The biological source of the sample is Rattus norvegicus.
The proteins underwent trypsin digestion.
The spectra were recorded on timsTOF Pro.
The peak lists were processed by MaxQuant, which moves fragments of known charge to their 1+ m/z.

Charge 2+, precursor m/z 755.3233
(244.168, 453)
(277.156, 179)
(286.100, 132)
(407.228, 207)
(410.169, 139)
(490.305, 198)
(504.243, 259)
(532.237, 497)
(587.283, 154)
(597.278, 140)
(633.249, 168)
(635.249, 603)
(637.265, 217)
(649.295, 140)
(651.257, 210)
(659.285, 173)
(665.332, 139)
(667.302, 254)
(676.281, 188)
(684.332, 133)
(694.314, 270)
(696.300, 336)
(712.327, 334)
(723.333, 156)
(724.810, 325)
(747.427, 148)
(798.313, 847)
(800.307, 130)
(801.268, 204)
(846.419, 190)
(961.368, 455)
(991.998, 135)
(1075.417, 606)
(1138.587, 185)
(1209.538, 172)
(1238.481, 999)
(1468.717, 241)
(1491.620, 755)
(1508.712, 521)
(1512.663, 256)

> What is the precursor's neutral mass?
By the relation M = (m/z − 1.00728) × 2, M is 1508.632 Da.

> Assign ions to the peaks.
  244.17 a3
  532.24 b5-NH3
  635.25 y5
  676.28 y10 2+
  684.33 a6
  694.31 b6-H2O
  712.33 b6
  798.31 y6
  961.37 y7
  1075.42 y8
  1238.48 y9

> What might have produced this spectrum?
TGLYNYYDDEKE
Confidence in the match: 0.99

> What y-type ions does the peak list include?
y5, y6, y7, y8, y9 and y10.

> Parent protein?
Serpin H1 (Serpinh1, P29457), residues 239 to 250.